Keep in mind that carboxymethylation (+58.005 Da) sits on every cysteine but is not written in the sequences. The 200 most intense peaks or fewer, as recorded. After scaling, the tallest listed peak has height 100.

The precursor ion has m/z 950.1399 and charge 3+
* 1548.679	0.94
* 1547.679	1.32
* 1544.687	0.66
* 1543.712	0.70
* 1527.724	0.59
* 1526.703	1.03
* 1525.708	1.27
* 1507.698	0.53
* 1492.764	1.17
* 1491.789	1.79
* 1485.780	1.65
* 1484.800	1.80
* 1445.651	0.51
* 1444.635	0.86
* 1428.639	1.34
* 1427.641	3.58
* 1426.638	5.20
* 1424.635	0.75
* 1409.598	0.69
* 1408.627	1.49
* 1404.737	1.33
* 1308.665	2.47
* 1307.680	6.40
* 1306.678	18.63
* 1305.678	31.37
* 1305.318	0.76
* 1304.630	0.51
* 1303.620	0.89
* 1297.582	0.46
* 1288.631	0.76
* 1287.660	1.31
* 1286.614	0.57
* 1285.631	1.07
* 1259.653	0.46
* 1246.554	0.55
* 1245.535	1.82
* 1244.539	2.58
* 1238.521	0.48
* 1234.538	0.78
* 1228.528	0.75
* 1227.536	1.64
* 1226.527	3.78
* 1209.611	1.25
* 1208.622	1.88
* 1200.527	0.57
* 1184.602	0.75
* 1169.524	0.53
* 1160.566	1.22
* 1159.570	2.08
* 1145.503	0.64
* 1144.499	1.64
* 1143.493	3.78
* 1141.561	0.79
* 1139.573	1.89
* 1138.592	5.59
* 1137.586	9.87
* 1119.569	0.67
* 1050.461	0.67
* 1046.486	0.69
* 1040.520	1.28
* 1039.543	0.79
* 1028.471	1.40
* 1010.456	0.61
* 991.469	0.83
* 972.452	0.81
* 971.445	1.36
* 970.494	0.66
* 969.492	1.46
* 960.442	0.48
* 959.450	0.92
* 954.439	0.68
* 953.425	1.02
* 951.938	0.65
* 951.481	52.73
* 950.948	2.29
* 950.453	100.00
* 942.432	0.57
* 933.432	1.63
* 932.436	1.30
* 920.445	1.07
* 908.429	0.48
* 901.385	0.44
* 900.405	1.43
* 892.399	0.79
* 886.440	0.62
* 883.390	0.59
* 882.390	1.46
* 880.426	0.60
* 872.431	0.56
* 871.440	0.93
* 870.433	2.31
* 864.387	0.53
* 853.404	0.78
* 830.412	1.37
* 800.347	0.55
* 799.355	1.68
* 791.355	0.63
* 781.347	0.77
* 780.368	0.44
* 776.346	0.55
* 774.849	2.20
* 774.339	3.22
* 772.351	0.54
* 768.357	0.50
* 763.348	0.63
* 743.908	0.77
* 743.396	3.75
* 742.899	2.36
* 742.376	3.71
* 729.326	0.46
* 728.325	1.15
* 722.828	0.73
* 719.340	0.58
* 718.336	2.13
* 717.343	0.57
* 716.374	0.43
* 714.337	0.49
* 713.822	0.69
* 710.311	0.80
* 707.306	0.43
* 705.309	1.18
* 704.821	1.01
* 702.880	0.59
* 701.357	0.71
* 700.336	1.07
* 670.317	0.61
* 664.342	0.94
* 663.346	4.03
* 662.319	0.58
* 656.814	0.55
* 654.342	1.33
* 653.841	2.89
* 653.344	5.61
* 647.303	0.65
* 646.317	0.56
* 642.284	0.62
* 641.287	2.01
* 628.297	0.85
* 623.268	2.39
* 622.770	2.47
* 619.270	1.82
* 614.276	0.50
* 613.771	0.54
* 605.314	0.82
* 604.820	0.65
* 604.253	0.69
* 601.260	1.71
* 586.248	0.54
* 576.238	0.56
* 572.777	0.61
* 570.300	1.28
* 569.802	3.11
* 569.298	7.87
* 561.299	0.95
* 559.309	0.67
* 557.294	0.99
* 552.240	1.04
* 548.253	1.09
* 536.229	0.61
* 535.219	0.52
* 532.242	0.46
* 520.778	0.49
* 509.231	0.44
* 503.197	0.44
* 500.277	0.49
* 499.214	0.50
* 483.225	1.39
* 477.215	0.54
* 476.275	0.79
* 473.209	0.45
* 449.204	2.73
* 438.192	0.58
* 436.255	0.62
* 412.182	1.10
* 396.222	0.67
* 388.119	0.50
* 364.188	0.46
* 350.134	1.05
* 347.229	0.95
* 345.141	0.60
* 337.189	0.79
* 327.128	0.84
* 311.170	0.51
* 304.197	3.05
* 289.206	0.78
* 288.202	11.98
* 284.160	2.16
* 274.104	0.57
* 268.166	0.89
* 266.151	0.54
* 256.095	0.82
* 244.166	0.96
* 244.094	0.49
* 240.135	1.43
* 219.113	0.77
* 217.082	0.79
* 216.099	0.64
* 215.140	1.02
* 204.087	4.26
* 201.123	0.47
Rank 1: [-17.0265]-QKGDASASATAGDTLSVPAPAVQHEESLK, probability 99%
Modified residues: cyclisation to pyroglutamate on the N-terminus | Precursor error: +3.2 ppm | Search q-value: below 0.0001 | Organism: Callithrix jacchus | Measured neutral mass: 2847.398 Da | Residues whose order the peaks leave open: Q1-K2, G3-D4, S6-A7, S27-K29
Fragment matches: [(201.123, "int. LS"), (215.140, "int. TL"), (217.082, "int. DT"), (240.135, "b2"), (244.094, "int. GDA"), (266.151, "int. PAP"), (268.166, "int. VPA"), (274.104, "int. DAS"), (284.160, "int. SVP"), (337.189, "int. PAPA"), (345.141, "int. DASA"), (347.229, "y3"), (396.222, "int. PAVQ"), (412.182, "b4"), (436.255, "int. PAPAV"), (476.275, "y4"), (477.215, "b11-H2O++"), (483.225, "b5"), (520.778, "y9++"), (552.240, "b6-H2O"), (569.298, "y10++"), (569.802, "y10++ iso1"), (570.300, "y10++ iso2"), (604.820, "y11++"), (605.314, "y5"), (613.771, "b14-H2O++"), (614.276, "b14-H2O++ iso1"), (622.770, "b14++"), (623.268, "b14++ iso1"), (641.287, "b7"), (653.344, "y12++"), (653.841, "y12++ iso1"), (654.342, "y12++ iso2"), (670.317, "b15-H2O++"), (702.880, "y13++"), (710.311, "b8-H2O"), (713.822, "b16-H2O++"), (722.828, "b16++"), (728.325, "b8"), (729.326, "b8 iso1"), (742.376, "y6"), (763.348, "b17-H2O++"), (772.351, "b17++"), (781.347, "b9-H2O"), (799.355, "b9"), (853.404, "y7-NH3"), (870.433, "y7"), (871.440, "y7 iso1"), (882.390, "b10-H2O"), (883.390, "b10-H2O iso1"), (900.405, "b10"), (953.425, "b11-H2O"), (969.492, "y8"), (970.494, "y8 iso1"), (971.445, "b11"), (972.452, "b11 iso1"), (1010.456, "b12-H2O"), (1028.471, "b12"), (1040.520, "y9"), (1119.569, "y10-H2O"), (1137.586, "y10"), (1138.592, "y10 iso1"), (1143.493, "b13"), (1144.499, "b13 iso1"), (1145.503, "b13 iso2"), (1208.622, "y11"), (1226.527, "b14-H2O"), (1227.536, "b14-H2O iso1"), (1244.539, "b14"), (1245.535, "b14 iso1"), (1286.614, "b27-NH3++"), (1287.660, "y12-H2O"), (1288.631, "y12-NH3"), (1305.678, "y12"), (1306.678, "y12 iso1"), (1307.680, "y12 iso2"), (1404.737, "y13"), (1426.638, "b16-H2O"), (1427.641, "b16-H2O iso1"), (1428.639, "b16-H2O iso2"), (1444.635, "b16"), (1491.789, "y14"), (1525.708, "b17-H2O"), (1526.703, "b17-H2O iso1"), (1543.712, "b17")]

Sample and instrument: The study's record names Callithrix jacchus and Mus musculus. The study tracks how the protein composition of the postsynaptic density changes during brain development in mice (2 to 12 weeks) and common marmosets (0 to 24 months) using label-free proteomics of purified postsynaptic density fractions. This dataset holds a single marmoset brain run, so it supports no within-dataset comparison. Sample conditions: health: normal; time: adult; extract: postsynaptic density fraction. Proteins were cut into peptides with trypsin. Recorded with HCD fragmentation (instrument: Q Exactive HF-X).